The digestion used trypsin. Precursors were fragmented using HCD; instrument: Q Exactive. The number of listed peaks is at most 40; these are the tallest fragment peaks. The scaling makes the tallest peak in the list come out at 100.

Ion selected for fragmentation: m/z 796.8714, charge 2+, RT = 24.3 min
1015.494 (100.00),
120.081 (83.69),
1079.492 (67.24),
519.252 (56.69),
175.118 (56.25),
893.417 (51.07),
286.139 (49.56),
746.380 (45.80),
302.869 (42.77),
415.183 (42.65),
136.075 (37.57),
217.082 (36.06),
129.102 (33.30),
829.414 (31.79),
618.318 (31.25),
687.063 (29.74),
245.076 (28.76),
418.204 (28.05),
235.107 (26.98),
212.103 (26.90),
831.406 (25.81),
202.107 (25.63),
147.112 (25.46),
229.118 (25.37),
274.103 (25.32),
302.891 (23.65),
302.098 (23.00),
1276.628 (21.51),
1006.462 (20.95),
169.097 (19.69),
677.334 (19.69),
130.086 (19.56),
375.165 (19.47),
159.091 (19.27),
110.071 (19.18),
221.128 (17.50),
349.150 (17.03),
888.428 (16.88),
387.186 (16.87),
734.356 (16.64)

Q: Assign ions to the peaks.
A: [(175.118, "y1+"), (418.204, "y4+"), (519.252, "y5+"), (618.318, "y6+"), (746.380, "y7+"), (893.417, "y8+"), (1079.492, "y9+"), (286.139, "b3+"), (415.183, "b4+"), (829.414, "y8-CH4SO+"), (1015.494, "y9-CH4SO+"), (387.186, "a4+"), (302.098, "int(GDE)"), (159.091, "imm. W")]

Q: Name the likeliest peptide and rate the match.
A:
  LGDEVWM[+15.9949]QVTGGER, 0.99

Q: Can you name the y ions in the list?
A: y1, y4, y5, y6, y7, y8 and y9.

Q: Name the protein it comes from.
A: Complement C1q and tumor necrosis factor-related protein 9 (C1qtnf9, Q4ZJN1), residues 297 to 310; the same sequence is also encoded elsewhere (other genes: 1).

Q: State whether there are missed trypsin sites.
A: No.